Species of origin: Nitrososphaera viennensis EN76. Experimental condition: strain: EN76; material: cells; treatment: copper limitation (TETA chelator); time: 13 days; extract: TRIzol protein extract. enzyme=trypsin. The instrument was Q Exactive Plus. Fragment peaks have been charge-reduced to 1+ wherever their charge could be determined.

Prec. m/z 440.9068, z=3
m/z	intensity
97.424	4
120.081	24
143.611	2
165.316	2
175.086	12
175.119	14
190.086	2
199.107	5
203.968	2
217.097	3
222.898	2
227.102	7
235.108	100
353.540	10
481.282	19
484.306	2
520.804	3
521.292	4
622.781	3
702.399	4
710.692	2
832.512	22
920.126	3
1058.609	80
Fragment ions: {"175.119": "y1", "832.512": "y7", "481.282": "y8++", "1058.609": "y9", "353.540": "y9+++", "702.399": "y6-NH3", "520.804": "y9-H2O++", "521.292": "y9-NH3++", "235.108": "a2", "199.107": "internal PE-CO", "227.102": "internal PE", "120.081": "Imm-F"}
Suggested sequence: DFPEIGRFALR (prob. 90%)
PTMs: none
Chemical formula: C61H93N17O16
Error: -0.0 ppm
Bond coverage: 4 of 10
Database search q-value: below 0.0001
Source protein: Elongation factor 1-alpha (ef1a, A0A060HQ54)
Location: 404-414
Protein's organism: Nitrososphaera viennensis